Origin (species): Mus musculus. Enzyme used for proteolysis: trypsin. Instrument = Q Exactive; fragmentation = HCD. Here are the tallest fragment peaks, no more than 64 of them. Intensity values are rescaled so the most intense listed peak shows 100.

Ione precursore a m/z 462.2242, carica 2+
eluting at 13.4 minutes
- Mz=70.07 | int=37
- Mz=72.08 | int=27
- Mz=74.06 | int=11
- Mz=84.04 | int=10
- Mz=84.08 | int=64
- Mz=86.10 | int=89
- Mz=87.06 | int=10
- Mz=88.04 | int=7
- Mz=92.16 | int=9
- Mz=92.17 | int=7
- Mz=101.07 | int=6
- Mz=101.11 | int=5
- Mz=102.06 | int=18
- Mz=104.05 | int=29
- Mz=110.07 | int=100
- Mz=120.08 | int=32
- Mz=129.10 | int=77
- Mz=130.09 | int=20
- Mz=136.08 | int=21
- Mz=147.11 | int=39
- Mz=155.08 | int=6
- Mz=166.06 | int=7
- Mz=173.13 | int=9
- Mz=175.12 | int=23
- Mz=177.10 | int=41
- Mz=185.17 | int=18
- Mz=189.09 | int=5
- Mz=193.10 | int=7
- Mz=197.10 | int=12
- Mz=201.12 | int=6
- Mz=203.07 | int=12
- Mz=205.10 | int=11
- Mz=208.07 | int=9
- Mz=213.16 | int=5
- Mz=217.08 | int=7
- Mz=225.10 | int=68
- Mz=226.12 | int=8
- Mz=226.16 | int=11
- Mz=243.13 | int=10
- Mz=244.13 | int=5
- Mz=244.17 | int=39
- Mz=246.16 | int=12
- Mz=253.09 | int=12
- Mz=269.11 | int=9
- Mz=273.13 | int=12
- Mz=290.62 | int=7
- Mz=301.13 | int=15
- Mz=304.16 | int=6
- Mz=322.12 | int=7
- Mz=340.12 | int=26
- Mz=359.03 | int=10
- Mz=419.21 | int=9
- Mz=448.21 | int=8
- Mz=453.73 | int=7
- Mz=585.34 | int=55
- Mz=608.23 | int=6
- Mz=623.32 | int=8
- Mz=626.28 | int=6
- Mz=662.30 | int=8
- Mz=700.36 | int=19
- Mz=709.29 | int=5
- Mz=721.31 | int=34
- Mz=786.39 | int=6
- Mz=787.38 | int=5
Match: HYGGFTNK - fairly high
Modified residues: none | Precursor error: +4.5 ppm | Share of listed intensity explained: 35% | Cleavages seen: 3 of 7 | Order not fixed by the main ion series: G3-N7
Annotation: immonium T 74.06; immonium K-NH3 84.08; immonium N 87.06; immonium K 101.11; immonium H 110.07; immonium F 120.08; y1-H2O 129.10; y1-NH3 130.09; immonium Y 136.08; y1 147.11; y2-NH3 244.13; a2 273.13; b2 301.13; y6 623.32; y7 786.39